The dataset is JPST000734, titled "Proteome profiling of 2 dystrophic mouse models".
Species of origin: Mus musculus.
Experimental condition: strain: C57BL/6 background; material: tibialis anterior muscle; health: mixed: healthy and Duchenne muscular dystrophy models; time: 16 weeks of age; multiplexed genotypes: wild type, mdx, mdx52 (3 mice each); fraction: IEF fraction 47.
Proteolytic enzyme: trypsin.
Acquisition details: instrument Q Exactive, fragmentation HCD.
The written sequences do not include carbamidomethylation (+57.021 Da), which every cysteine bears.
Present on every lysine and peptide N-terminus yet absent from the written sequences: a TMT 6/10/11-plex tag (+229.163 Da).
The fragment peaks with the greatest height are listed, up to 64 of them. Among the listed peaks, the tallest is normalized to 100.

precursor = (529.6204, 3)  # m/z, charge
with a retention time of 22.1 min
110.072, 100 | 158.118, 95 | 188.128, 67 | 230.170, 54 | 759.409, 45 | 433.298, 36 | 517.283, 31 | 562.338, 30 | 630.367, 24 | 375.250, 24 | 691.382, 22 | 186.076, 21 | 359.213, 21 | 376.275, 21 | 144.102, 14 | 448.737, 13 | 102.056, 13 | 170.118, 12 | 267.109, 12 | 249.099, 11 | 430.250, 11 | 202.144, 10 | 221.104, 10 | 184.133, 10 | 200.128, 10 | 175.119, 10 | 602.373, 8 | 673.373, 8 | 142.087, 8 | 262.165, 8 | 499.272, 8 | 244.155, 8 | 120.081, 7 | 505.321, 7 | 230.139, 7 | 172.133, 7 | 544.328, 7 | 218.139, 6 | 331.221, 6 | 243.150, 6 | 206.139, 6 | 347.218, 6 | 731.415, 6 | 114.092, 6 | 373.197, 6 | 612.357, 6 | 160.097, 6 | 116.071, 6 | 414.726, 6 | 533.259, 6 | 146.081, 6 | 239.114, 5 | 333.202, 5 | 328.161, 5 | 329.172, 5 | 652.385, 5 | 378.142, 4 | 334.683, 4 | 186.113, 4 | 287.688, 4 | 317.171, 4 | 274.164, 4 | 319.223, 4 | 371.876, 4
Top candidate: EASLEHEEGK
Match confidence: very strong
PTMs: only the fixed ones; Molecular formula: C62[13C]8H113N15[15N]2O24; Theoretical neutral mass: 1585.8353 Da; Error: +2.5 ppm; Bonds covered: 9 of 9; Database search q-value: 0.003; Measured neutral mass: 1585.839 Da; Termini: one end was not made by the enzyme; Residues the ladder does not order: none
Explained peaks:
102.06 imm E
110.07 imm H
230.17 intact tag
239.11 internal EH-CO
249.10 internal EH-H2O
267.11 internal EH
331.22 a1
359.21 b1
376.28 y1
414.73 y5++
430.25 b2
433.30 y2
448.74 b6++
499.27 b3-H2O
517.28 b3
544.33 y3-H2O
562.34 y3
602.37 a4
612.36 b4-H2O
630.37 b4
673.37 y4-H2O
691.38 y4
731.42 a5
759.41 b5